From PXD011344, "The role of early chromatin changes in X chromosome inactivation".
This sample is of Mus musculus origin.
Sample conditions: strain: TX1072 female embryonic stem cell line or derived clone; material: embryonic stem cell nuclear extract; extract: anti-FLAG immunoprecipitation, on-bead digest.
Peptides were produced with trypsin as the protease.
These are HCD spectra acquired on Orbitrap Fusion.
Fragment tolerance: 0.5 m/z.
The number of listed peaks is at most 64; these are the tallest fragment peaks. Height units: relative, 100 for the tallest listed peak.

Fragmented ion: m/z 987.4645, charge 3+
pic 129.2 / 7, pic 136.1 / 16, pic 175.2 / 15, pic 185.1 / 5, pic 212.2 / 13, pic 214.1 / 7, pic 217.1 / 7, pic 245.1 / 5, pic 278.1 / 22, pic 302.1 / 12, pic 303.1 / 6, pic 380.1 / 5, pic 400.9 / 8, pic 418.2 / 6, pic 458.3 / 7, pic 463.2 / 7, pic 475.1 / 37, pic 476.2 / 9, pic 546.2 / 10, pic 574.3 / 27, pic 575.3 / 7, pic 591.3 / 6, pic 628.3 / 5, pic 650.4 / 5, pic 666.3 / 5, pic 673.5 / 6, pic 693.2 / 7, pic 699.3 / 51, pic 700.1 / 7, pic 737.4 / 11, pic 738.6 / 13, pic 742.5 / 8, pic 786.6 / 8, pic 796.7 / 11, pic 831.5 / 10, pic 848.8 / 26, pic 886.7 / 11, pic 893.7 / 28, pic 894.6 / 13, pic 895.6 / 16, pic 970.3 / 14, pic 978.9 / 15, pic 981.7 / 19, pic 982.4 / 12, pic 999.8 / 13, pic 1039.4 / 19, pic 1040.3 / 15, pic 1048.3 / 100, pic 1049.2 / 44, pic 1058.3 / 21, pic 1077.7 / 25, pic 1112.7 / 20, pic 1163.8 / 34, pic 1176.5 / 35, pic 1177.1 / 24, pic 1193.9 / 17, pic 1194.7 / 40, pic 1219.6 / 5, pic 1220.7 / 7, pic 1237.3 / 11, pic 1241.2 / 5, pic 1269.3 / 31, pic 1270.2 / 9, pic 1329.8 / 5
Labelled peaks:
ion	m/z
immonium Y	136.1
y1	175.2
y6++	400.9
b3	418.2
b4	475.1
b4 13C	476.2
a5	546.2
b5	574.3
b5 13C	575.3
y10++	673.5
y17+++	699.3
b6	737.4
y12++	786.6
y19+++	796.7
y21+++	848.8
y14++	893.7
parent-H2O+++	981.7
y16++	999.8
y17++	1048.3
y18++	1112.7
y19++ or b20-NH3++	1193.9
y22++	1329.8
Call: (ac)-MEDGVYEPPDLTPEERMELENIRR - almost certain, 99%
Calculated monoisotopic mass: 2959.3692 Da; Matched intensity: 44%; Bonds covered: 12 of 23; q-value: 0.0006; Protein: Cytohesin-2 (Cyth2, P63034); Residues: 1-24; Species: Mus musculus; Residues the ladder does not order: M1-E2, P9-D10, L11-T12, P13-E14, E15-E18, L19-R23